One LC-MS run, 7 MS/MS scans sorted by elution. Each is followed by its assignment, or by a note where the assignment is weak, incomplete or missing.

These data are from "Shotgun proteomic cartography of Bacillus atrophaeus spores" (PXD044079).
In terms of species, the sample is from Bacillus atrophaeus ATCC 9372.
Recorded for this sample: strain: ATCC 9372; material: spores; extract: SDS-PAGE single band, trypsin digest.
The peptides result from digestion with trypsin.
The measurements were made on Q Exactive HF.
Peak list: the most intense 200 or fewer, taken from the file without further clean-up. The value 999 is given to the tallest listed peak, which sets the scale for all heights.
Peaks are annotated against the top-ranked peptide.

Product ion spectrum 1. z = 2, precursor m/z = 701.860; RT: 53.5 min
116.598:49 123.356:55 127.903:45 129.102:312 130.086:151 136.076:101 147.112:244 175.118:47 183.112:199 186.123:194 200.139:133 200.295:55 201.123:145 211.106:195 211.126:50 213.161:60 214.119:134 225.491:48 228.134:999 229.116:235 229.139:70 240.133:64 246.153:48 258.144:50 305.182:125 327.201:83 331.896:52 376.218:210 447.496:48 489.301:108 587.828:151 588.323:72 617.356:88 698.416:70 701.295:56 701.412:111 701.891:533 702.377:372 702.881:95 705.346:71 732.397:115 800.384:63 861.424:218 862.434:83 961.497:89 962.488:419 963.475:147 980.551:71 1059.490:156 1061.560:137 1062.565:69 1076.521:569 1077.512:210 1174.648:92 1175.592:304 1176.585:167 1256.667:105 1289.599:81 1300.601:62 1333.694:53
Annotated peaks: 147.11 [y1] | 305.18 [y3] | 376.22 [y4] | 489.30 [y5] | 617.36 [y6] | 732.40 [y7] | 861.42 [y8] | 962.49 [y9] | 1076.52 [y10] | 1175.59 [y11] | 228.13 [b2] | 327.20 [b3] | 129.10 [y1-H2O] | 130.09 [y1-NH3] | 201.12 [y2-NH3] | 1059.49 [y10-NH3] | 211.11 [b2-NH3] | 200.14 [a2] | 186.12 [internal NV-CO] | 214.12 [internal NV] | 229.14 [b2 13C] | 862.43 [y8 13C] | 1176.59 [y11 13C]
Sequence: INVNTEN(+0.98)QIASAK (highly likely, 95%) or INVNTENQ(+0.98)IASAK (less likely, 5%)
Chemical formula: C58H99N17O23 | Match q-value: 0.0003 | Observed mass: 1401.705 Da | Stretches of unproven order: I1-N2, S11-A12

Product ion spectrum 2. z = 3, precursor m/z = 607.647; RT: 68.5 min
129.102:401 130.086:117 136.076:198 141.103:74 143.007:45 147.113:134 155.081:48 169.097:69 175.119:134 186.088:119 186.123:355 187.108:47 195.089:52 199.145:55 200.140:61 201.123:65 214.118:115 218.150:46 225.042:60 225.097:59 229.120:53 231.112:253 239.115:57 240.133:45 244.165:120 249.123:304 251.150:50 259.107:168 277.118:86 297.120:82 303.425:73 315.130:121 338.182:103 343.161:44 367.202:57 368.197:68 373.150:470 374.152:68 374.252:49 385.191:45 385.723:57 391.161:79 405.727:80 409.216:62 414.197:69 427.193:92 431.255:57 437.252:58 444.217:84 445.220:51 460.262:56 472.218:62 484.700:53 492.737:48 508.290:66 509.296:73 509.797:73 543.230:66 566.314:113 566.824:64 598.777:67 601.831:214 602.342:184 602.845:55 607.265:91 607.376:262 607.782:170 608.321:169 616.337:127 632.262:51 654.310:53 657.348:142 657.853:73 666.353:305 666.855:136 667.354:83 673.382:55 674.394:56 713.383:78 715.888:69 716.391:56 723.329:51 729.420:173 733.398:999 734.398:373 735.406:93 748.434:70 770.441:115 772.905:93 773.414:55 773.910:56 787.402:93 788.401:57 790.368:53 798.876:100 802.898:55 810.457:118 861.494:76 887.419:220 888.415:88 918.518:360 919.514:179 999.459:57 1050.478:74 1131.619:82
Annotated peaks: 147.11 [y1] | 218.15 [y2] | 602.34 [y6] | 673.38 [y7] | 770.44 [y8] | 385.72 [y8²⁺] | 887.42 [b8] | 444.22 [b8²⁺] | 1050.48 [b9] | 129.10 [y1-H2O] | 130.09 [y1-NH3] | 200.14 [y2-H2O] | 201.12 [y2-NH3] | 136.08 [Y immonium] | 888.42 [b8 13C]
Sequence: TNTGRELDYPAALAEAK via the M+1 peak (more likely than not, 80%)
Observed mass: 1819.919 Da (M+1 peak)

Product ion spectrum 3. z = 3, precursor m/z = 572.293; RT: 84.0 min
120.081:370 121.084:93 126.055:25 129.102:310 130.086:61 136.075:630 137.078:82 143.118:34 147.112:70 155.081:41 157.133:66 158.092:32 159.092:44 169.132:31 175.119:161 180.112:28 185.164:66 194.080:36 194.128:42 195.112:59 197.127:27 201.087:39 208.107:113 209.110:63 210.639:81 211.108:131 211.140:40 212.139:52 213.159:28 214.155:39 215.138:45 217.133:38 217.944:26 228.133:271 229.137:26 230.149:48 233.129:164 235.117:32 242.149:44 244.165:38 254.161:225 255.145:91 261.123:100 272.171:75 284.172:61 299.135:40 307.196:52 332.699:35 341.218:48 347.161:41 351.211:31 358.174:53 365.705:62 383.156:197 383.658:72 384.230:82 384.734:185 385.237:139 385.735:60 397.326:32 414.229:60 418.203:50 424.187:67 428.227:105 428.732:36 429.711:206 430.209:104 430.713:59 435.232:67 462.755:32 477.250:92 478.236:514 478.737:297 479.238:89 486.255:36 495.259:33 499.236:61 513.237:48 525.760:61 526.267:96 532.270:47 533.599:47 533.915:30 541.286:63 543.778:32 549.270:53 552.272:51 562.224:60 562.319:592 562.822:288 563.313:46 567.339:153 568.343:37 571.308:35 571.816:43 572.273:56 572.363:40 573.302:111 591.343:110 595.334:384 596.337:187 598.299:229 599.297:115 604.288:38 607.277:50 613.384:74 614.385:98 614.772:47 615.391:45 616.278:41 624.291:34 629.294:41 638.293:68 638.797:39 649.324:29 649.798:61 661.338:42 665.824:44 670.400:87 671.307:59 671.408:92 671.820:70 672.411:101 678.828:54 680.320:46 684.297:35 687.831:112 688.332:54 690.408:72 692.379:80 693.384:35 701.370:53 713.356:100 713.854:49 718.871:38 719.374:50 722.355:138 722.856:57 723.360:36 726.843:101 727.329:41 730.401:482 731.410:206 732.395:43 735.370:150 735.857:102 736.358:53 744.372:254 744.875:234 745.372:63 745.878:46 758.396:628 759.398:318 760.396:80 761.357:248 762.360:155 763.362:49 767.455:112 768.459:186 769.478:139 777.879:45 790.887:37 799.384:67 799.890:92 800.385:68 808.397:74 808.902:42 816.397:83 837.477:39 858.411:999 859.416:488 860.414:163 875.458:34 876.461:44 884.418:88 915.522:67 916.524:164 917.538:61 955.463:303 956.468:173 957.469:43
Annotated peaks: 147.11 [y1] | 591.34 [y5] | 690.41 [y6] | 837.48 [y7] | 552.27 [y9²⁺] | 638.29 [y11²⁺] | 687.83 [y12²⁺] | 744.37 [y13²⁺] | 808.40 [y14²⁺] | 228.13 [b2] | 341.22 [b3] | 129.10 [y1-H2O] | 130.09 [y1-NH3] | 629.29 [y11-H2O²⁺] | 678.83 [y12-H2O²⁺] | 735.37 [y13-H2O²⁺] | 735.86 [y13-NH3²⁺] | 799.89 [y14-NH3²⁺] | 211.11 [b2-NH3] | 120.08 [F immonium] | 121.08 [F immonium 13C] | 229.14 [b2 13C] | 638.80 [y11²⁺ 13C] | 688.33 [y12²⁺ 13C] | 736.36 [y13-NH3²⁺ 13C] | 744.88 [y13²⁺ 13C] | 745.37 [y13²⁺ 13C2] | 745.88 [y13²⁺ 13C3] | 800.39 [y14-NH3²⁺ 13C] | 808.90 [y14²⁺ 13C]
Sequence: VQLVGDDLFVTNTKK with a calcium ion in place of two protons (+37.947 Da); the site is not settled (highly likely, 90%)
Observed mass: 1713.857 Da

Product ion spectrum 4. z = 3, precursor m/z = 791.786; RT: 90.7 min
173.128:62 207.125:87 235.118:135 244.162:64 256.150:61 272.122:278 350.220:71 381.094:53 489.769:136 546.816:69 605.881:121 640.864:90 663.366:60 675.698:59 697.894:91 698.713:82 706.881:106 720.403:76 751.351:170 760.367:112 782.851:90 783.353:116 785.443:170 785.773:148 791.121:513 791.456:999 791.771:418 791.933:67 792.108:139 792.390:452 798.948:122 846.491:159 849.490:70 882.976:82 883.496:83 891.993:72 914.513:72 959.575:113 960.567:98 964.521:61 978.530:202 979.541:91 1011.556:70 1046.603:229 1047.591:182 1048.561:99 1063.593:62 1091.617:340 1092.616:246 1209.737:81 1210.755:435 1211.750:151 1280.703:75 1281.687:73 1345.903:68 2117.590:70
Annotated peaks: 846.49 [y8] | 959.58 [y9] | 1046.60 [y10] | 1280.70 [y12] | 640.86 [y12²⁺] | 1011.56 [y18²⁺] | 350.22 [b3] | 849.49 [b7] | 978.53 [b8] | 489.77 [b8²⁺] | 1091.62 [b9] | 663.37 [b11²⁺] | 706.88 [b12²⁺] | 798.95 [b14²⁺] | 891.99 [b16²⁺] | 882.98 [b16-H2O²⁺] | 785.44 [prec-NH3³⁺] | 235.12 [internal PH] | 785.77 [prec-NH3³⁺ 13C] | 979.54 [b8 13C] | 1092.62 [b9 13C]
Sequence: VLHLTREEIPHSIAVSIESIK via the M+2 peak (highly likely, 90%)
Chemical formula: C106H179N29O32 | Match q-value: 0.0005 | Observed mass: 2372.336 Da (M+2 peak) | Stretches of unproven order: V1-H3, L4-E7, P10-H11, V15-S16, I17-K21

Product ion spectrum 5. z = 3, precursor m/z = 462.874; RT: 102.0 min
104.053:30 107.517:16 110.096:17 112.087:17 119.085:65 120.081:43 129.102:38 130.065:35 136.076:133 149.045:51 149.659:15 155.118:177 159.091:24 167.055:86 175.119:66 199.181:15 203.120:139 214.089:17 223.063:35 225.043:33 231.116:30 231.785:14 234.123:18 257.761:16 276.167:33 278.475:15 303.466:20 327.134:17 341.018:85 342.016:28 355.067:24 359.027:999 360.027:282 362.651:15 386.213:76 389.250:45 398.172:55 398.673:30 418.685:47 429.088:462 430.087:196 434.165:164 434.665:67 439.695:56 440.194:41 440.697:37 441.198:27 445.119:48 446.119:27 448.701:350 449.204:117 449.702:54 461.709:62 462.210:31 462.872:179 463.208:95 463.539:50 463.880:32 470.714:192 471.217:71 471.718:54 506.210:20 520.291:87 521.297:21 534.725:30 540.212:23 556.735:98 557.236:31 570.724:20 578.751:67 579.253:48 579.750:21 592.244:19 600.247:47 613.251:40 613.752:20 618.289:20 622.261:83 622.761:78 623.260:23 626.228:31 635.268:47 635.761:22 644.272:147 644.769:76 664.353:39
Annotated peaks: 175.12 [y1] | 276.17 [y2] | 389.25 [y3] | 520.29 [y4] | 470.71 [y8²⁺] | 578.75 [y10²⁺] | 644.27 [y11²⁺] | 231.12 [b2] | 635.27 [y11-H2O²⁺] | 635.76 [y11-NH3²⁺] | 203.12 [a2] | 462.87 [prec³⁺] | 104.05 [M immonium] | 112.09 [R-NH3 immonium] | 463.21 [prec³⁺ 13C] | 463.54 [prec³⁺ 13C2] | 471.22 [y8²⁺ 13C] | 471.72 [y8²⁺ 13C2] | 521.30 [y4 13C] | 579.25 [y10²⁺ 13C] | 579.75 [y10²⁺ 13C2] | 644.77 [y11²⁺ 13C]
Sequence: VMTDPVADMLTR + a calcium ion in place of two protons (+37.947 Da) (site open) (highly likely, 90%)
Observed mass: 1385.600 Da

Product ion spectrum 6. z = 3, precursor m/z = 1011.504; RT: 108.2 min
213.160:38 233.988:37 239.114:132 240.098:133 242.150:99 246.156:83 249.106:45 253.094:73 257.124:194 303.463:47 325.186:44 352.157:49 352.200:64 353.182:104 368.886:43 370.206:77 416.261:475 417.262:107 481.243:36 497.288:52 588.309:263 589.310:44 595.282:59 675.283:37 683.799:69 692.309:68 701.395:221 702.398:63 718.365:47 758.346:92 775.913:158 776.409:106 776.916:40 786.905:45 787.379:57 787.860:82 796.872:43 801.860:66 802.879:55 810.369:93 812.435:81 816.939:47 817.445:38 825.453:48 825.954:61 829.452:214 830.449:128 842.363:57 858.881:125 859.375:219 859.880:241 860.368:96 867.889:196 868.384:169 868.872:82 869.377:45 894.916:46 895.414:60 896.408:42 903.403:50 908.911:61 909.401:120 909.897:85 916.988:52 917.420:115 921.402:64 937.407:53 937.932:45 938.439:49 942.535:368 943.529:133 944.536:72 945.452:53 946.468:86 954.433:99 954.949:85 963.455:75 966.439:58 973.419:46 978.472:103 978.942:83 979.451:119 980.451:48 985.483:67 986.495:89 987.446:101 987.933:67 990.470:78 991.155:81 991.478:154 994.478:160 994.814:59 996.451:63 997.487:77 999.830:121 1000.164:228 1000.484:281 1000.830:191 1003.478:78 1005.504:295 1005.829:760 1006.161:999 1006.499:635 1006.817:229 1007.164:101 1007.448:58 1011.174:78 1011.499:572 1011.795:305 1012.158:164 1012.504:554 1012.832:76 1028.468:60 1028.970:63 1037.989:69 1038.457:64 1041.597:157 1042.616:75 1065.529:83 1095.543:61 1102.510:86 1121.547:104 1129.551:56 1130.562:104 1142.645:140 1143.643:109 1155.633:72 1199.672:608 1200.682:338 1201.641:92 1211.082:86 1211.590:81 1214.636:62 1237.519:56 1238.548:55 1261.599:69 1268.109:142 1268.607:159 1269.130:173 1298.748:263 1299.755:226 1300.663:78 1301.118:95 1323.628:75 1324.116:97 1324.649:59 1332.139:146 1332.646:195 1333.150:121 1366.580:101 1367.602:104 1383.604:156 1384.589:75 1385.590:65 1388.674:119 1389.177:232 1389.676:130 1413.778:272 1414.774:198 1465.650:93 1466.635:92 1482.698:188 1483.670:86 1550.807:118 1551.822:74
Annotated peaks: 246.16 [y2] | 416.26 [y4] | 588.31 [y6] | 701.40 [y7] | 829.45 [y8] | 942.54 [y9] | 1041.60 [y10] | 1142.65 [y11] | 1199.67 [y12] | 1298.75 [y13] | 1413.78 [y14] | 1550.81 [y15] | 775.91 [y15²⁺] | 825.45 [y16²⁺] | 1065.53 [y20²⁺] | 1129.55 [y21²⁺] | 1211.08 [y22²⁺] | 1268.11 [y23²⁺] | 1332.14 [y24²⁺] | 1388.67 [y25²⁺] | 257.12 [b2] | 370.21 [b3] | 990.47 [b8] | 1383.60 [b11] | 1482.70 [b12] | 810.37 [b13²⁺] | 867.89 [b14²⁺] | 917.42 [b15²⁺] | 996.45 [b17²⁺] | 1102.51 [b19²⁺] | 812.44 [y8-NH3] | 816.94 [y16-NH3²⁺] | 1323.63 [y24-NH3²⁺] | 239.11 [b2-H2O] | 240.10 [b2-NH3] | 352.20 [b3-H2O] | 353.18 [b3-NH3] | 481.24 [b4-NH3] | 595.28 [b5-NH3] | 758.35 [b6-NH3] | 973.42 [b8-NH3] | 1237.52 [b10-NH3] | 1366.58 [b11-NH3] | 1465.65 [b12-NH3] | 801.86 [b13-NH3²⁺] | 858.88 [b14-H2O²⁺] | 859.38 [b14-NH3²⁺] | 908.91 [b15-NH3²⁺] | 937.41 [b16-NH3²⁺] | 987.45 [b17-H2O²⁺] | 987.93 [b17-NH3²⁺] | 1005.50 [prec-H2O³⁺] | 1005.83 [prec-NH3³⁺] | 1011.50 [prec³⁺] | 213.16 [internal VI] | 242.15 [internal QI] | 253.09 [internal HD] | 352.16 [internal VHD] | 417.26 [y4 13C] | 589.31 [y6 13C] | 702.40 [y7 13C] | 776.41 [y15²⁺ 13C] | 776.92 [y15²⁺ 13C2] | 817.45 [y16-NH3²⁺ 13C] | 825.95 [y16²⁺ 13C] | 830.45 [y8 13C] | 859.88 [b14-NH3²⁺ 13C] | 868.38 [b14²⁺ 13C] | 1006.16 [prec-NH3³⁺ 13C] | 1006.50 [prec-NH3³⁺ 13C2] | 1143.64 [y11 13C] | 1200.68 [y12 13C] | 1211.59 [y22²⁺ 13C] | 1268.61 [y23²⁺ 13C] | 1299.76 [y13 13C] | 1332.65 [y24²⁺ 13C] | 1333.15 [y24²⁺ 13C2] | 1389.18 [y25²⁺ 13C] | 1389.68 [y25²⁺ 13C2] | 1414.77 [y14 13C] | 1551.82 [y15 13C]
Sequence: QQIQNYQSEIEVHDVGTVIQIGDGIAR + a sodium ion in place of a proton (+21.982 Da) (site open) (highly likely, 90%)
Observed mass: 3031.490 Da

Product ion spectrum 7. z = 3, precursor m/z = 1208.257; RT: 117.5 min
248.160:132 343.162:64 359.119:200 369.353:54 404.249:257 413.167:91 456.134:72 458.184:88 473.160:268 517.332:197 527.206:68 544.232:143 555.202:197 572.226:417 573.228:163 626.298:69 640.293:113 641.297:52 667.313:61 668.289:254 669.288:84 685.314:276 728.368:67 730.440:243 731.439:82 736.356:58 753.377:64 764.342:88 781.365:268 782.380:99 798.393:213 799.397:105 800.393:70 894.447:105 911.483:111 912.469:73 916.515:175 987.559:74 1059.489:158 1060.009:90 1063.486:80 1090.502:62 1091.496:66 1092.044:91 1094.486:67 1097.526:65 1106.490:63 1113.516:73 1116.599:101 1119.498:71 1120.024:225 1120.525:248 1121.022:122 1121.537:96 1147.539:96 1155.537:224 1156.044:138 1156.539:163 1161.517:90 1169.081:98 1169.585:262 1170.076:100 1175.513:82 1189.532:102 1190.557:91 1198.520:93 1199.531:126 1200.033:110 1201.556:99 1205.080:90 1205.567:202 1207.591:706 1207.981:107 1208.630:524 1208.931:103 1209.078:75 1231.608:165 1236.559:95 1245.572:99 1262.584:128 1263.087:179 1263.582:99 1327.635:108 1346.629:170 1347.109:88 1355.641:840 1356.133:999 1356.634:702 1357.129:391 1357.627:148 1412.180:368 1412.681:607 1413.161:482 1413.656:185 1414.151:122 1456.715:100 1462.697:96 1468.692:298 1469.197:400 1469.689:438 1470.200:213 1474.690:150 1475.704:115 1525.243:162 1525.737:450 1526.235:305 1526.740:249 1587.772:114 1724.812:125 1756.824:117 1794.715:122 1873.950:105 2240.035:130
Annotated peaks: 248.16 [y2] | 404.25 [y4] | 517.33 [y5] | 730.44 [y8] | 916.52 [y9] | 987.56 [y10] | 1116.60 [y11] | 1231.61 [y12] | 1474.69 [y14] | 1587.77 [y15] | 1091.50 [y21²⁺] | 1120.02 [y22²⁺] | 1155.54 [y23²⁺] | 1205.08 [y24²⁺] | 1262.58 [y25²⁺] | 1355.64 [y27²⁺] | 1412.18 [y28²⁺] | 1468.69 [y29²⁺] | 1525.24 [y30²⁺] | 359.12 [b3] | 473.16 [b4] | 572.23 [b5] | 685.31 [b6] | 798.39 [b7] | 911.48 [b8] | 1097.53 [b10] | 1456.72 [y14-H2O] | 1346.63 [y27-H2O²⁺] | 1347.11 [y27-NH3²⁺] | 456.13 [b4-NH3] | 555.20 [b5-NH3] | 667.31 [b6-H2O] | 668.29 [b6-NH3] | 781.37 [b7-NH3] | 894.45 [b8-NH3] | 544.23 [a5] | 1201.56 [prec-H2O³⁺] | 458.18 [internal DENV] | 573.23 [b5 13C] | 669.29 [b6-NH3 13C] | 731.44 [y8 13C] | 799.40 [b7 13C] | 1120.53 [y22²⁺ 13C] | 1121.02 [y22²⁺ 13C2] | 1156.04 [y23²⁺ 13C] | 1156.54 [y23²⁺ 13C2] | 1263.09 [y25²⁺ 13C] | 1263.58 [y25²⁺ 13C2] | 1356.13 [y27²⁺ 13C] | 1356.63 [y27²⁺ 13C2] | 1357.13 [y27²⁺ 13C3] | 1412.68 [y28²⁺ 13C] | 1469.20 [y29²⁺ 13C] | 1469.69 [y29²⁺ 13C2] | 1470.20 [y29²⁺ 13C3] | 1475.70 [y14 13C] | 1525.74 [y30²⁺ 13C] | 1526.24 [y30²⁺ 13C2] | 1526.74 [y30²⁺ 13C3]
Sequence: NDENVLLIGEDVAGGADVDHLQDDEAWGGVLGVTK via the M+2 peak (almost certain, 99%)
Chemical formula: C155H242N42O58 | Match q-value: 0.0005 | Observed mass: 3621.749 Da (M+2 peak) | Stretches of unproven order: N1-E3, G9-E10, G15-H20, Q22-D23, G28-V30, G32-V33, T34-K35